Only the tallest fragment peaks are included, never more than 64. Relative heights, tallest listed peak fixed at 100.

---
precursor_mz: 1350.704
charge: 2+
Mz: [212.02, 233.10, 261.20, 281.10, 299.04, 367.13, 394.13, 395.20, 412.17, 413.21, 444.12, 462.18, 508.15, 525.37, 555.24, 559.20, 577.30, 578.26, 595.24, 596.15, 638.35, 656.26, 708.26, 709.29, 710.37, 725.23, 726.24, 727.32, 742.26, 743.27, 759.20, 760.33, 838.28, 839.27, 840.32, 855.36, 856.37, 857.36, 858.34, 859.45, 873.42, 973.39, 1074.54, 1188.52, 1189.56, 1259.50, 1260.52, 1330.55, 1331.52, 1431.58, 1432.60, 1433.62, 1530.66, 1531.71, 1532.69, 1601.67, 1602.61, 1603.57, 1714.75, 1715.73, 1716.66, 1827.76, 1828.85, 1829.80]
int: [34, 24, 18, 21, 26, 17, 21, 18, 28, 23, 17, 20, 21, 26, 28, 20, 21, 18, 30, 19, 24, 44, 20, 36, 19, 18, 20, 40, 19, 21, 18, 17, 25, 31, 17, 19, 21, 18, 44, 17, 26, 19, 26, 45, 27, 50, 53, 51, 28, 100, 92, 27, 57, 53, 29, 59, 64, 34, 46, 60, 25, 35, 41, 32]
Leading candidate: FISNPNSIILAVTAANTDMATSEALK[Label:13C(6)15N(2)] (confidence 99%)
Formula: C111[13C]6H194N28[15N]2O40S | Calculated mass: 2699.3931 Da | Backbone bonds with an ion: 17 of 25 | Species: Homo sapiens | Observed mass: 2699.393 Da | Order not fixed by the main ion series: F1-I2, S3-N4, N6-I8, S22-K26
Fragment annotation: 555.24 y5, 656.26 y6, 727.32 y7, 858.34 y8, 973.39 y9, 1074.54 y10, 1188.52 y11, 1259.50 y12, 1330.55 y13, 1431.58 y14, 1530.66 y15, 1601.67 y16, 1714.75 y17, 1827.76 y18, 261.20 b2, 462.18 b4, 559.20 b5, 873.42 b8, 638.35 y6-H2O, 709.29 y7-H2O, 444.12 b4-H2O, 742.26 b7-H2O, 743.27 b7-NH3, 855.36 b8-H2O, 856.37 b8-NH3, 233.10 a2, 710.37 y7-H2O iso1, 859.45 y8 iso1, 1189.56 y11 iso1, 1331.52 y13 iso1, 1432.60 y14 iso1, 1531.71 y15 iso1, 1602.61 y16 iso1, 1715.73 y17 iso1, 1828.85 y18 iso1

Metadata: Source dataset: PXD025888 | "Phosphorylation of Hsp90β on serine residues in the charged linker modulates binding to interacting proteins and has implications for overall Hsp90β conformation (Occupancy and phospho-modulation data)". The biological source of the sample is Homo sapiens. The mass spectrometer used for acquisition was Orbitrap Fusion. Fragment m/z values are accurate only to about 0.5.